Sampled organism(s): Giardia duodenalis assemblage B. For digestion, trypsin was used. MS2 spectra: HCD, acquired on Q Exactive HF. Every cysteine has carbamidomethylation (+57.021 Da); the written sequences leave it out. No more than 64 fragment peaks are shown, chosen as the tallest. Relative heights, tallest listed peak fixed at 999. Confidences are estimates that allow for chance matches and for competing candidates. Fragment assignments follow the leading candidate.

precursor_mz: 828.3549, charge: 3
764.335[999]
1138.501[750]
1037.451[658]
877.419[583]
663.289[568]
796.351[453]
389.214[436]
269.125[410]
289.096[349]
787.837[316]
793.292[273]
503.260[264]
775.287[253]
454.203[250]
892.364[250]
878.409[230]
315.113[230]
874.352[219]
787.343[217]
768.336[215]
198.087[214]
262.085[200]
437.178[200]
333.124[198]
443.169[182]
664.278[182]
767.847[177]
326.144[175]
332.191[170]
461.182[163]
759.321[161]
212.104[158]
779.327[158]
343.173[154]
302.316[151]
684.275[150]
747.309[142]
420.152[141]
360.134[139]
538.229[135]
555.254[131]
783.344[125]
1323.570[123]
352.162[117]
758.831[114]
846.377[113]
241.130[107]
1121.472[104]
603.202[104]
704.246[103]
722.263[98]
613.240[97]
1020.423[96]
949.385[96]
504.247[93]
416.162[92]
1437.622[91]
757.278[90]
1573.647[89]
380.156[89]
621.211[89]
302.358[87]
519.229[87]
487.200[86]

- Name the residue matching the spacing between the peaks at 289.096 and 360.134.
  A gap of 71.038 fits alanine (A), residue mass 71.037.

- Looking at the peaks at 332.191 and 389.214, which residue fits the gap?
  Gap 57.023: glycine (G), residue mass 57.021.

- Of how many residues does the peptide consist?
  Residue count: 24.

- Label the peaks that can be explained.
  332.191 y3 | 389.214 y4 | 503.260 y5 | 663.289 y6 | 764.335 y7 | 877.419 y8 | 1037.451 y9 | 519.229 y9^2 | 1138.501 y10 | 1323.570 y12 | 1437.622 y13 | 767.847 y14^2 | 796.351 y15^2 | 289.096 b3 | 360.134 b4 | 461.182 b5 | 621.211 b6 | 722.263 b7 | 793.292 b8 | 892.364 b9 | 949.385 b10 | 747.309 y7-NH3 | 1020.423 y9-NH3 | 1121.472 y10-NH3 | 758.831 y14-H2O^2 | 759.321 y14-NH3^2 | 787.343 y15-H2O^2 | 787.837 y15-NH3^2 | 443.169 b5-H2O | 603.202 b6-H2O | 704.246 b7-H2O | 775.287 b8-H2O | 874.352 b9-H2O | 212.104 int. PN | 262.085 int. TC | 269.125 int. GPN | 315.113 int. CAT-H2O | 326.144 int. GPNG | 333.124 int. CAT

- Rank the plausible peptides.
  AGCATCTAVGPNGQTCLTCNGGQK, probability 99%